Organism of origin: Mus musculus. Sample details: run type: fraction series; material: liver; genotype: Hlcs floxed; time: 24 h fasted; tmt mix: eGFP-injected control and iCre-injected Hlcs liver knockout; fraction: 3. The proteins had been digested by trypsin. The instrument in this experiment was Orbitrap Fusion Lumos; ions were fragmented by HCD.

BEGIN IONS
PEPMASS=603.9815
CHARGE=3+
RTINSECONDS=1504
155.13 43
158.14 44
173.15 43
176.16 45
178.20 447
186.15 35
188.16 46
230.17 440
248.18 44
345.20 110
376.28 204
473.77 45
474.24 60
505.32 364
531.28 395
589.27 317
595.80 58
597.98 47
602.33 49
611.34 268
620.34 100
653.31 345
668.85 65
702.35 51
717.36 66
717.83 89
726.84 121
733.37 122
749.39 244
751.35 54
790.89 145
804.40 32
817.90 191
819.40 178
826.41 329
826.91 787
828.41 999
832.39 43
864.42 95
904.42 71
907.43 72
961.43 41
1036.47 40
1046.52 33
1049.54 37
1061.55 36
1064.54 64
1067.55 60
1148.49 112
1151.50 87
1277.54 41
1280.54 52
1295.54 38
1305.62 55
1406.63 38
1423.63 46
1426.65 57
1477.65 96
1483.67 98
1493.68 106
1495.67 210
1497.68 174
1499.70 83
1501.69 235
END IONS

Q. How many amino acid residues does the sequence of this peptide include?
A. It contains 9 residues.

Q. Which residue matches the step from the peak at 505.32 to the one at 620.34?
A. The gap amounts to 115.02; the matching residue is aspartate (D) at residue mass 115.03.

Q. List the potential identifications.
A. [TMT6plex]-DEDK[TMT6plex]DEDEK[TMT6plex]
Confidence: near certain

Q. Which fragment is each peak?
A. 230.17 cleaved tag; 345.20 b1+; 376.28 y1+; 473.77 b4++; 474.24 b2+; 505.32 y2+; 531.28 b5++; 589.27 b3+; 595.80 b6++; 597.98 p-H2O+++; 602.33 y3-H2O+; 611.34 y6++; 620.34 y3+; 653.31 b7++; 668.85 y7++; 717.36 EDK[TMT6plex]D internal; 717.83 b8++; 733.37 y8++; 749.39 y4+; 864.42 y5+; 1061.55 b5+; 1305.62 b7+

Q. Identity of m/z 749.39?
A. The peak at m/z 749.39 is assigned to y4+, which represents the last 4 residues (EDEK), charge 1+.

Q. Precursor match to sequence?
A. We calculate m/z 603.9822, so the error is -1.2 ppm.